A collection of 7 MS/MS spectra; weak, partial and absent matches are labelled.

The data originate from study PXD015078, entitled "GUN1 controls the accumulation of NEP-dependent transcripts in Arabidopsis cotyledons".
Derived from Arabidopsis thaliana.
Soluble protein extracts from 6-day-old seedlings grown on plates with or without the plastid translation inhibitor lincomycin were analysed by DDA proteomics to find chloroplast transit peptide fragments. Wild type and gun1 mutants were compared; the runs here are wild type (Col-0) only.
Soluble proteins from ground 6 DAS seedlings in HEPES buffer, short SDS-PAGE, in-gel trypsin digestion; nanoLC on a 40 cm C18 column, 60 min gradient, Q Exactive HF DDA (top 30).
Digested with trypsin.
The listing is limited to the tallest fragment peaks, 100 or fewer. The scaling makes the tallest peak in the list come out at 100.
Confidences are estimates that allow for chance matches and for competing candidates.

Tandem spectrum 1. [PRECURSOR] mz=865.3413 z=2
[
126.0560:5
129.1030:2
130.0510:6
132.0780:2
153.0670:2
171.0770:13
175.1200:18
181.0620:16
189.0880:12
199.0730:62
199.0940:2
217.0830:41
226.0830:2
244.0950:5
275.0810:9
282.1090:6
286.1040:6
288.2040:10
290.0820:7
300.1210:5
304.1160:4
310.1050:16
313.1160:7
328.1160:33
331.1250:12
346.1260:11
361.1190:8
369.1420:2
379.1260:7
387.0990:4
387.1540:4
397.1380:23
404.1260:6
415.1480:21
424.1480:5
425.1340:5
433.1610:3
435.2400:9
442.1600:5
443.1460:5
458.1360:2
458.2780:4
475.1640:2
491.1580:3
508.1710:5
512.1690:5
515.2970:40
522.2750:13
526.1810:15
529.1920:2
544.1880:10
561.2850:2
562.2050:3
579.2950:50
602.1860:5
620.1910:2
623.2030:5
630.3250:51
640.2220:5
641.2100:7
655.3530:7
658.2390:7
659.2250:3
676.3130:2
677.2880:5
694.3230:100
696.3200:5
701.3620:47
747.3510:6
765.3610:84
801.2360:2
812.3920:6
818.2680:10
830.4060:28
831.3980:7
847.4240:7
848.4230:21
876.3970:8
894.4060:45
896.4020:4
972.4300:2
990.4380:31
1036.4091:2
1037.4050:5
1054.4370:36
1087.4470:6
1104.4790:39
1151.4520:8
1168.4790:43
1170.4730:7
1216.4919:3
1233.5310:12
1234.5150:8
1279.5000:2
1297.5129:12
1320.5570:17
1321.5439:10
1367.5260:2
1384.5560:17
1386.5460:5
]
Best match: ESESENC(cam)EAN(deam)GSM(ox)LR (prob. 99%)
What each peak is: y1 = 175.1200, a2 = 189.0880, b2-H2O = 199.0730, b2 = 217.0830, int(EN-H2O) = 226.0830, int(EN) = 244.0950, int(NC(cam)) = 275.0810, int(SES-H2O) = 286.1040, y2 = 288.2040, int(C(cam)E) = 290.0820, int(SES) = 304.1160, int(SEN-H2O) = 313.1160, b3-H2O = 328.1160, int(SEN) = 331.1250, b3 = 346.1260, int(C(cam)EA) = 361.1190, int(ENC(cam)) = 404.1260, b4-H2O = 415.1480, b4 = 433.1610, y3 = 435.2400, y4-CH4SO = 458.2780, int(NC(cam)EA) = 475.1640, int(SENC(cam)) = 491.1580, y5-CH4SO = 515.2970, y4 = 522.2750, b5-H2O = 544.1880, y5-H2O = 561.2850, b5 = 562.2050, y5 = 579.2950, y6-CH4SO = 630.3250, b6-H2O = 658.2390, b6-NH3 = 659.2250, y6-H2O = 676.3130, y6 = 694.3230, y7-CH4SO = 701.3620, y7-H2O = 747.3510, y7 = 765.3610, b7-H2O = 818.2680, y8-CH4SO = 830.4060, y8-H2O = 876.3970, y8 = 894.4060, y9-CH4SO = 990.4380, y9-NH3 = 1037.4050, y9 = 1054.4370, y10-CH4SO = 1104.4790, y10-NH3 = 1151.4520, y10 = 1168.4790, y11-CH4SO = 1233.5310, y11-H2O = 1279.5000, y11 = 1297.5129, y12-CH4SO = 1320.5570, y12-NH3 = 1367.5260, y12 = 1384.5560

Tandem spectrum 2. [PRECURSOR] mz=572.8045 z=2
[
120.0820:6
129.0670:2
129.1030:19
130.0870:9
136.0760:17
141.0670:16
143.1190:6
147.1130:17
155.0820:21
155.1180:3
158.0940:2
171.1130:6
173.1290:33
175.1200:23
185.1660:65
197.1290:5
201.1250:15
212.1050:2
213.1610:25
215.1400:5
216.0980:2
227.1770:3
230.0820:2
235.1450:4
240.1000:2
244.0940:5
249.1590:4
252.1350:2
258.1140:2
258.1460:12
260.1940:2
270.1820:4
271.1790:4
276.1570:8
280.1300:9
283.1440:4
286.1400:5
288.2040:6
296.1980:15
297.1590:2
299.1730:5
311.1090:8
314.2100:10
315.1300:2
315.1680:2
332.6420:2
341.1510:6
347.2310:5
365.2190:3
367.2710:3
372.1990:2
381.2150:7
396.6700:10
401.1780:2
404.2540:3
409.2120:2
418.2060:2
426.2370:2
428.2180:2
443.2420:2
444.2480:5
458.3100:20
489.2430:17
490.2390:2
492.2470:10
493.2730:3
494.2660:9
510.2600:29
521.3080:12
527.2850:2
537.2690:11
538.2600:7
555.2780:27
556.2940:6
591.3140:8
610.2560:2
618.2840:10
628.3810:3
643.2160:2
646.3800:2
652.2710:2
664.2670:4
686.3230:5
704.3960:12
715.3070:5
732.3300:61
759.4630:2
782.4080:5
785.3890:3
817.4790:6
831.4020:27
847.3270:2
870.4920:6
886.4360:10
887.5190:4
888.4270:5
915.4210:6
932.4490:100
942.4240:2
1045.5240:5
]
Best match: VITVNEAQS(fo)R (prob. 90%)
What each peak is: y1-NH3 = 158.0940, int(TV-CO) = 173.1290, y1 = 175.1200, a2 = 185.1660, int(IT-H2O) = 197.1290, int(TV) = 201.1250, b2 = 213.1610, int(IT) = 215.1400, int(NE-CO) = 216.0980, int(NE) = 244.0940, b3-H2O = 296.1980, int(TVN-H2O) = 297.1590, b3 = 314.2100, int(NEA) = 315.1300, int(TVN) = 315.1680, y3-NH3 = 401.1780, y3 = 418.2060, y4 = 489.2430, y5 = 618.2840, y6-NH3 = 715.3070, y6 = 732.3300, y7 = 831.4020, y8-NH3 = 915.4210, y8 = 932.4490, y9 = 1045.5240

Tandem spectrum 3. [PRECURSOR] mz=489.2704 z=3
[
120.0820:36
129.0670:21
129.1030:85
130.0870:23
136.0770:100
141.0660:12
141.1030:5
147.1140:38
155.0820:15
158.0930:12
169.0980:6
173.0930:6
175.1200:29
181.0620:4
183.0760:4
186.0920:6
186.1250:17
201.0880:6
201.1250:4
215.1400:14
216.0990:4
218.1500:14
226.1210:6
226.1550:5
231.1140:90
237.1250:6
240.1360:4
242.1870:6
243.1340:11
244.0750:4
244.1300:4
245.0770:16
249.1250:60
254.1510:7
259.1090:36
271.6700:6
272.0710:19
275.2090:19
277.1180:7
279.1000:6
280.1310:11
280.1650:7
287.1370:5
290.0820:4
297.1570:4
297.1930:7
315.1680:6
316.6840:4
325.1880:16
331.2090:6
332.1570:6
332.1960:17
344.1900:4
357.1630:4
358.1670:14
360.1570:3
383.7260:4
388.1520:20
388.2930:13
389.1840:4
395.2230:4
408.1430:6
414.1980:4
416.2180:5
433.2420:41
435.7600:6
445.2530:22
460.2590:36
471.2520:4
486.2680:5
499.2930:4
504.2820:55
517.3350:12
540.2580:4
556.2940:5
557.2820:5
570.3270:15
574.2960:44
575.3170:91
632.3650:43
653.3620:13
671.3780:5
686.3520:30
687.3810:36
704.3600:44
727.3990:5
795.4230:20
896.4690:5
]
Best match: LEK(cam)AATYDEIKK (prob. 70%) / another sequence or form (prob. 30%)
What each peak is: y1-H2O = 129.1030, y1-NH3 = 130.0870, imm Y = 136.0770, y1 = 147.1140, a2 = 215.1400, int(AAT-H2O) = 226.1210, b2 = 243.1340, int(AAT) = 244.1300, y2 = 275.2090, y5^2+ = 316.6840, y3 = 388.2930, int(YDE) = 408.1430, b4 = 499.2930, y4 = 517.3350, b5 = 570.3270, y5 = 632.3650, b6-H2O = 653.3620, b6 = 671.3780, y6 = 795.4230, y7 = 896.4690

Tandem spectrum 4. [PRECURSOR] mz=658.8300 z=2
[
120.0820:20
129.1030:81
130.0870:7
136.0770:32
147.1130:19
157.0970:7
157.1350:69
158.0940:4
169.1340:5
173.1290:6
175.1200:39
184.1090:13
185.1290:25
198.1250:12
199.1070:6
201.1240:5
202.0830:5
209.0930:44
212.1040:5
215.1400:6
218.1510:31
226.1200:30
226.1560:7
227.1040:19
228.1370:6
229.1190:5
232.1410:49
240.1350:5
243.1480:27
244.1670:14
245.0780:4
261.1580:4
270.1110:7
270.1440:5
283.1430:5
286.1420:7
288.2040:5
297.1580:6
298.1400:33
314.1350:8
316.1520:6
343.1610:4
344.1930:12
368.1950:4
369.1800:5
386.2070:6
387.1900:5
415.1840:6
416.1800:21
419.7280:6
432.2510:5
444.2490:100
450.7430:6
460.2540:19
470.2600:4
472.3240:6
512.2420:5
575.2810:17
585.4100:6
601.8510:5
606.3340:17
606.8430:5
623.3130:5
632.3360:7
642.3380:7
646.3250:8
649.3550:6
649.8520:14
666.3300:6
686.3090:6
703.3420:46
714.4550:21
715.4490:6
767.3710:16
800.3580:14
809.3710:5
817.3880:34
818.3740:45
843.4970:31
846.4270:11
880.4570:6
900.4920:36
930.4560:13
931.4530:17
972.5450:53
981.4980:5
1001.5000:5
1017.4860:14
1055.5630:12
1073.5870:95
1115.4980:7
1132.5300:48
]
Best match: AINSLN(deam)GADLDGR (prob. 90%) / AIN(deam)SLNGADLDGR (prob. 5%)
The doubt is over which residue is modified.
What each peak is for the first candidate: a2 = 157.1350, y1-NH3 = 158.0940, y1 = 175.1200, b2 = 185.1290, y2 = 232.1410, int(LN(deam)G) = 286.1420, int(SLN(deam)-H2O) = 298.1400, int(SLN(deam)) = 316.1520, b4-H2O = 368.1950, b4-NH3 = 369.1800, b4 = 386.2070, int(ADLD) = 415.1840, y4 = 460.2540, y5 = 575.2810, y12^2+ = 623.3130, y6 = 646.3250, y7-NH3 = 686.3090, y7 = 703.3420, y8-H2O = 800.3580, y8 = 818.3740, y9 = 931.4530, y11-NH3 = 1115.4980, y11 = 1132.5300

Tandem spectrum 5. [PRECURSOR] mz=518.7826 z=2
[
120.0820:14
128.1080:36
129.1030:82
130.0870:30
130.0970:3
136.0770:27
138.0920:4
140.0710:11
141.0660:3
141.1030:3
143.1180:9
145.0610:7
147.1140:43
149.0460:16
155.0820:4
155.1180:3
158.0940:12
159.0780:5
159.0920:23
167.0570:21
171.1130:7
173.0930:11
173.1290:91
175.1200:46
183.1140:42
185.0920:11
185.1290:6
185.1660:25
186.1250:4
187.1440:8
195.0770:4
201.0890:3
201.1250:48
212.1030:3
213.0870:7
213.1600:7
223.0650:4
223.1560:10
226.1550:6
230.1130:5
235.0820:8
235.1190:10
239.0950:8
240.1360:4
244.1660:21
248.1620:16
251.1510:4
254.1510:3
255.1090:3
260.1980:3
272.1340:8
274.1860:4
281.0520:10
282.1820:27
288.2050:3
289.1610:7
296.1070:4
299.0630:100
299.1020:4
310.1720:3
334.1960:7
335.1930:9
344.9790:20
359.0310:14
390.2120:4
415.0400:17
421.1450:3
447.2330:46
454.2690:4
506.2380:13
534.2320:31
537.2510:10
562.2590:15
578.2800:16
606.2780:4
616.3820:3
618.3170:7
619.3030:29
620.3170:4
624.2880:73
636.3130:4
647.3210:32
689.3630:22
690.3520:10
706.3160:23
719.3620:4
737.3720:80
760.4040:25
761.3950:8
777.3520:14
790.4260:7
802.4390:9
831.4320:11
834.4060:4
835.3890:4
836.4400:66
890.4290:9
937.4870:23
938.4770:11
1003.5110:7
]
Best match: VTVISSS(fo)STK (prob. 45%) / VTVISS(fo)SSTK (prob. 40%) / another sequence or form (prob. 15%)
The doubt is over which residue is modified.
What each peak is for the first candidate: y1-H2O = 129.1030, y1-NH3 = 130.0870, y1 = 147.1140, a2 = 173.1290, b2-H2O = 183.1140, b2 = 201.1250, y2 = 248.1620, b3-H2O = 282.1820, y3 = 335.1930, y5 = 537.2510, y6-H2O = 606.2780, y6 = 624.2880, y7-H2O = 719.3620, y7 = 737.3720, y8 = 836.4400, y9 = 937.4870

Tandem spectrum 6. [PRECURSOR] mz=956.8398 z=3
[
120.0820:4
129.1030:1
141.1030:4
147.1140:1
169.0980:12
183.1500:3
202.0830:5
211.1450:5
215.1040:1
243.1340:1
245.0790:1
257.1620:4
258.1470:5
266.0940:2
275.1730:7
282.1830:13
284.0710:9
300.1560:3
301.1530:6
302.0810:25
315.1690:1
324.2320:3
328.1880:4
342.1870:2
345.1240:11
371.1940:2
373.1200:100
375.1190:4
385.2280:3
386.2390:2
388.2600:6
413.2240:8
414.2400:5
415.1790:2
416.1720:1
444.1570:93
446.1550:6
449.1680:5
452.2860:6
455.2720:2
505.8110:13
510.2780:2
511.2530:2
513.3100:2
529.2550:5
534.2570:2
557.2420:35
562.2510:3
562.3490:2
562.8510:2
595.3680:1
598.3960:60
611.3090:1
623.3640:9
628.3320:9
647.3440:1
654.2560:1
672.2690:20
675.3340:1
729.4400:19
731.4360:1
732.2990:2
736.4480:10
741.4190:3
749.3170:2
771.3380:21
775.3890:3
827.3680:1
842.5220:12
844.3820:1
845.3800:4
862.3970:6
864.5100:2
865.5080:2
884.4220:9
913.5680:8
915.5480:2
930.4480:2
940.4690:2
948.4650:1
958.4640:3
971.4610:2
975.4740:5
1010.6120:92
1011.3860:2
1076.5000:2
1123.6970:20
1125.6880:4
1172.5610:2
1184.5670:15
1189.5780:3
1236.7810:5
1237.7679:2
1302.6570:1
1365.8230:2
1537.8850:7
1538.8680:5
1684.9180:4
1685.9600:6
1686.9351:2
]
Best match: C(pyrocam)SAAAIDVLSNVFGDEILPALMPLIQK (prob. 70%) / another sequence or form (prob. 30%)
What each peak is: imm F = 120.0820, y1-H2O = 129.1030, int(PA-CO) = 141.1030, y1 = 147.1140, int(PA) = 169.0980, int(LP-CO) = 183.1500, int(SN) = 202.0830, int(LP) = 211.1450, int(DV) = 215.1040, int(EI) = 243.1340, int(DE) = 245.0790, y2-H2O = 257.1620, y2-NH3 = 258.1470, y2 = 275.1730, int(LPA) = 282.1830, b3-H2O = 284.0710, int(AID) = 300.1560, int(SNV) = 301.1530, b3 = 302.0810, int(LSN) = 315.1690, int(ILP) = 324.2320, int(IDV) = 328.1880, int(LMP) = 342.1870, a4 = 345.1240, int(AAID) = 371.1940, b4 = 373.1200, y3 = 388.2600, int(PALM) = 413.2240, int(VLSN) = 414.2400, b5 = 444.1570, int(FGDE) = 449.1680, int(PLIQ) = 452.2860, int(LMPL) = 455.2720, y9^2+ = 505.8110, int(PALMP) = 510.2780, b6 = 557.2420, y10^2+ = 562.3490, y10^2+ isotope = 562.8510, y5 = 598.3960, int(PALMPL) = 623.3640, b7-H2O = 654.2560, b7 = 672.2690, y6 = 729.4400, b8 = 771.3380, y7 = 842.5220, b9 = 884.4220, b10 = 971.4610, y9 = 1010.6120, y10 = 1123.6970, b12 = 1184.5670, y11 = 1236.7810, y12 = 1365.8230, y14 = 1537.8850

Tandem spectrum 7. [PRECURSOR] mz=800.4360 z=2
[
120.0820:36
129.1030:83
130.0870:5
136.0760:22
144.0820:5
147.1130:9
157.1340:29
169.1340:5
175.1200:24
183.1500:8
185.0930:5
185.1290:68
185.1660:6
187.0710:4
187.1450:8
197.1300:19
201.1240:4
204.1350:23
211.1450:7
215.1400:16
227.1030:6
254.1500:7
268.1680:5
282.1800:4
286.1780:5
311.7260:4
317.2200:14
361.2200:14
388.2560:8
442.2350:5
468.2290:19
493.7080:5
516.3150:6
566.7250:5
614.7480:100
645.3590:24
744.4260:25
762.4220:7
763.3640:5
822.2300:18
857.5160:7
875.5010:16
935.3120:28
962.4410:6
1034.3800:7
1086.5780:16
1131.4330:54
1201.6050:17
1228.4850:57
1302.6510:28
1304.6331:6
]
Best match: IALTDNS(fo)IVEQALGK (prob. 85%) / another sequence or form (prob. 15%)
What each peak is: y1-H2O = 129.1030, y1-NH3 = 130.0870, y1 = 147.1130, a2 = 157.1340, b2 = 185.1290, y2 = 204.1350, int(ALT-H2O) = 268.1680, int(ALT) = 286.1780, y3 = 317.2200, y4 = 388.2560, y5 = 516.3150, y6 = 645.3590, y7 = 744.4260, y8 = 857.5160, y10 = 1086.5780, y11 = 1201.6050, y12 = 1302.6510